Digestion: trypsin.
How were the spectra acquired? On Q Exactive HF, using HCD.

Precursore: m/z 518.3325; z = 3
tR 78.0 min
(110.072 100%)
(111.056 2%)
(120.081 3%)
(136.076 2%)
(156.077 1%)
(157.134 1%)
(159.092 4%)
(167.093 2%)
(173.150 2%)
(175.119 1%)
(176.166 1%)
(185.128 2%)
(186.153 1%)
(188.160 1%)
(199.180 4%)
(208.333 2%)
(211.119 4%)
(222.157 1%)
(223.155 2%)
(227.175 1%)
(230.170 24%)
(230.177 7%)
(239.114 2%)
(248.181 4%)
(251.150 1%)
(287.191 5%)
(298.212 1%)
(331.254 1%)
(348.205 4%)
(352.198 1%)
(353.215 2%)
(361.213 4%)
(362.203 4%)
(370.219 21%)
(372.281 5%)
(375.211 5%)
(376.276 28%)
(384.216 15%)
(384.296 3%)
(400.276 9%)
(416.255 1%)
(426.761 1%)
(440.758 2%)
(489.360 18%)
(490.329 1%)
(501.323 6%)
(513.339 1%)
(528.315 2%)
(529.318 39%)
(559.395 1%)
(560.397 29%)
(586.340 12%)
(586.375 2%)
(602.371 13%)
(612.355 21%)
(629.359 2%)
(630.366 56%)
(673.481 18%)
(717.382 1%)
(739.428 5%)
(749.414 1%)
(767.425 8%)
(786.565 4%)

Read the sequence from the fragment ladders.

The precursor's neutral mass is 1551.976 Da, given m/z 518.3325 and charge 3+.

Series: y; read from: C-terminus; start: water plus a proton (19.018):
y1 376.276: +357.258 = K(+229.16)
y2 489.360: +113.084 = L/I
y3 560.397: +71.037 = A
y4 673.481: +113.084 = L/I
y5 786.565: +113.084 = L/I
Mass difference, last y ion to MH+: 766.42 = residues not identified by this step

We read the b series from the N-terminus, starting from a proton (1.007):
b1 287.191: +286.184 = G with the terminal +229.16
b2 400.276: +113.085 = L/I
b3 529.318: +129.042 = E
b4 630.366: +101.048 = T
b5 767.425: +137.059 = H

The sequence assigned to this spectrum is [+229.1629]-GLETHLIALK[+229.1629], and its computed mass is 1551.975 Da. Telling L from I takes more than these masses.

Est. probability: 99%
Annotation: 376.28 = y1 | 489.36 = y2 | 560.40 = y3 | 673.48 = y4 | 786.57 = y5 | 287.19 = b1 | 400.28 = b2 | 529.32 = b3 | 630.37 = b4 | 767.43 = b5 | 384.22 = b5^2+ | 440.76 = b6^2+ | 612.36 = b4-H2O | 749.41 = b5-H2O | 375.21 = b5-H2O^2+ | 372.28 = a2 | 501.32 = a3 | 602.37 = a4 | 739.43 = a5 | 157.13 = int IA-CO | 185.13 = int IA | 199.18 = int LI-CO | 211.12 = int TH-CO | 223.16 = int HL-CO | 227.18 = int LI | 239.11 = int TH | 251.15 = int HL | 298.21 = int LIA | 352.20 = int THL | 110.07 = immonium H | 230.17 = cleaved tag